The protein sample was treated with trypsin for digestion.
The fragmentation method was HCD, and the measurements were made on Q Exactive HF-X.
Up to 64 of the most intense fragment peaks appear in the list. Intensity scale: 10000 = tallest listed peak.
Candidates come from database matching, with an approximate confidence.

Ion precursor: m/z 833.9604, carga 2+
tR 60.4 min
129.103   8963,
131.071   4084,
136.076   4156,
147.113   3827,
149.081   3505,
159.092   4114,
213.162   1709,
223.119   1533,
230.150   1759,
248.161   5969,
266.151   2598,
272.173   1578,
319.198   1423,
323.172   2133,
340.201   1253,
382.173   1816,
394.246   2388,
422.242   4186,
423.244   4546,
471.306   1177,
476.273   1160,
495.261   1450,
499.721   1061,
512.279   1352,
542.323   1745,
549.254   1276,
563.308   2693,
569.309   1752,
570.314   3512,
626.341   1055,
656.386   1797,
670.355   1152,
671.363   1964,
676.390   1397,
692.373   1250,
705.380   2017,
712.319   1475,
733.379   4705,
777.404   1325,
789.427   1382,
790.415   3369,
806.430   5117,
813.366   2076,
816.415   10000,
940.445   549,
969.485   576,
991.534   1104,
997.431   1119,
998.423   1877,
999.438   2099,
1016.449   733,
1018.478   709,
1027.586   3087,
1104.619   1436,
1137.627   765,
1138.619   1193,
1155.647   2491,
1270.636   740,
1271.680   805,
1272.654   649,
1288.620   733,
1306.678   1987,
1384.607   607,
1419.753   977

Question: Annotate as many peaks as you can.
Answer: 147.113 (y_1) | 248.161 (y_2) | 476.273 (y_4) | 563.308 (y_5) | 676.390 (y_6) | 1027.586 (y_9) | 1155.647 (y_10) | 512.279 (b_6) | 777.404 (b_8) | 991.534 (b_10) | 1104.619 (b_11) | 1306.678 (b_13) | 1419.753 (b_14) | 129.103 (y_1-H2O) | 230.150 (y_2-H2O) | 1137.627 (y_10-H2O) | 1138.619 (y_10-NH3) | 382.173 (b_5-NH3) | 495.261 (b_6-NH3)

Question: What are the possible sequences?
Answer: GGIGNIQHTLISDITK
Confidence in the match: 0.99

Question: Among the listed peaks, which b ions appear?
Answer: b6, b8, b10, b11, b13 and b14.

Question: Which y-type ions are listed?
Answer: y1, y2, y4, y5, y6, y9 and y10.

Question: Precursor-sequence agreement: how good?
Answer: Theory gives m/z 833.9598; the error is then +0.8 ppm.